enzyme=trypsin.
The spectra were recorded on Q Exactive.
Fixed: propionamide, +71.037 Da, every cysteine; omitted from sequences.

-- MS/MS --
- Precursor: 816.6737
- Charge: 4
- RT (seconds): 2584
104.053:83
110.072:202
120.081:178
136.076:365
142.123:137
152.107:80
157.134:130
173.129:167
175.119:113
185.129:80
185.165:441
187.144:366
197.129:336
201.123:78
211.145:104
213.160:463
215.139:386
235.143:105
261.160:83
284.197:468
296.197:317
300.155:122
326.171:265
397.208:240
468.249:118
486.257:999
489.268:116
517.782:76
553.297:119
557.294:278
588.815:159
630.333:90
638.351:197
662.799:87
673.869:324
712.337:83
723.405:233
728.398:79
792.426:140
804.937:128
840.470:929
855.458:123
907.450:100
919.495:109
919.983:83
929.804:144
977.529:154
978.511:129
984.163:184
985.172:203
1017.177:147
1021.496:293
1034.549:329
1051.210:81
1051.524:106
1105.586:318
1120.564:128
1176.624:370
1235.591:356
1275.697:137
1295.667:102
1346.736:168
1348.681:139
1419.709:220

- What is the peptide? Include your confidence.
  LTVYTTRPDTFMGATYVAVAAGHPLAQQGAR
Chance of being right: 0.99

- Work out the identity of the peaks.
  * 175.119 = y1
* 630.333 = y6
* 840.470 = y8
* 977.529 = y9
* 489.268 = y9²⁺
* 1034.549 = y10
* 517.782 = y10²⁺
* 1105.586 = y11
* 553.297 = y11²⁺
* 1176.624 = y12
* 588.815 = y12²⁺
* 1275.697 = y13
* 638.351 = y13²⁺
* 1346.736 = y14
* 673.869 = y14²⁺
* 723.405 = y15²⁺
* 804.937 = y16²⁺
* 855.458 = y17²⁺
* 919.495 = y19²⁺
* 929.804 = y27³⁺
* 984.163 = y28³⁺
* 1017.177 = y29³⁺
* 215.139 = b2
* 1295.667 = b11
* 197.129 = b2-H2O
* 296.197 = b3-H2O
* 187.144 = a2
* 157.134 = internal-LA-CO
* 173.129 = internal-TV-CO
* 185.129 = internal-LA
* 201.123 = internal-TV
* 211.145 = internal-PL
* 104.053 = M immonium
* 110.072 = H immonium
* 120.081 = F immonium
* 136.076 = Y immonium
Looks chimeric with: VIAIDVNDGQLEFAK/2 at m/z 816.44, with b2 213.160, b3 284.197, y7 792.426, y8 907.450, y9 1021.496, y10 1120.564, y11 1235.591, y12 1348.681, y13 1419.709